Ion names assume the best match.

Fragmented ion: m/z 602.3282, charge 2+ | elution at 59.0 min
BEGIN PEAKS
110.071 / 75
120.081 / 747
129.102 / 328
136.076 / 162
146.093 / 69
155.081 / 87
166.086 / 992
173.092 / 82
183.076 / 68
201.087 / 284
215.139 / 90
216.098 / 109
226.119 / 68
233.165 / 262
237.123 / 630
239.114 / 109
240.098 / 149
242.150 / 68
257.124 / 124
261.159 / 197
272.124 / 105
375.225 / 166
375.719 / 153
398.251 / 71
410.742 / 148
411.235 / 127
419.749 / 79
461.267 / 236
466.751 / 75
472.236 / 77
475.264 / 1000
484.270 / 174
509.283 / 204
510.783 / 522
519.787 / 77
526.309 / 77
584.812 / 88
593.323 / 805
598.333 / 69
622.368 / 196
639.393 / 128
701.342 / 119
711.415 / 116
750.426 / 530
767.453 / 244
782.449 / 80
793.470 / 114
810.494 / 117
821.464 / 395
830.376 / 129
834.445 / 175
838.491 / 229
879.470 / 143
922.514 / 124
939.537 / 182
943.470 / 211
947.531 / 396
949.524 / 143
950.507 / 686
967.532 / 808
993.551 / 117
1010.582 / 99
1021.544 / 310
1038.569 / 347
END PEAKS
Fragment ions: 475.264 is b8-H2O 2+; 166.086 is y1; 967.532 is b8; 593.323 is precursor-H2O 2+; 120.081 is immonium F; 950.507 is b8-NH3; 237.123 is y2; 750.426 is b6-NH3; 510.783 is b9-H2O 2+; 947.531 is y8; 821.464 is b7-NH3; 1038.569 is b9; 1021.544 is b9-NH3; 201.087 is int. AE; 767.453 is b6; 838.491 is b7; 509.283 is b4-NH3; 622.368 is b5-NH3; 939.537 is a8; 834.445 is y7; 484.270 is b8 2+; 375.225 is b6-H2O 2+; 375.719 is b6-NH3 2+; 240.098 is b2-NH3; 410.742 is b7-H2O 2+; 949.524 is b8-H2O; 639.393 is b5; 411.235 is b7-NH3 2+; 257.124 is b2; 810.494 is a7; 239.114 is b2-H2O; 272.124 is int. AEA; 173.092 is int. AE-CO; 419.749 is b7 2+; 519.787 is b9 2+; 526.309 is b4; 398.251 is int. QIR; 242.150 is int. QI; 183.076 is int. AE-H2O
ID: QQIRLQAEAF
Certainty: confident, 99%
Mods: none
Calculated monoisotopic mass: 1202.6408 Da
Mass error: +0.9 ppm
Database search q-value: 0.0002
Protein match: Apolipoprotein E (APOE, P02649)
Protein positions: 266-275
Species: Homo sapiens
Precursor neutral mass: 1202.642 Da

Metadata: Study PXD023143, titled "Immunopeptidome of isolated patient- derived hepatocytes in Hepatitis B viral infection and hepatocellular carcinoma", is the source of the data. Organism of origin: Homo sapiens. Conditions of this sample: extract: HLA-I bound peptides (immunoprecipitation). Was there a digestion step? No, the peptides were measured without protease treatment. Tandem mass spectra were obtained on Orbitrap Fusion Lumos by means of HCD fragmentation.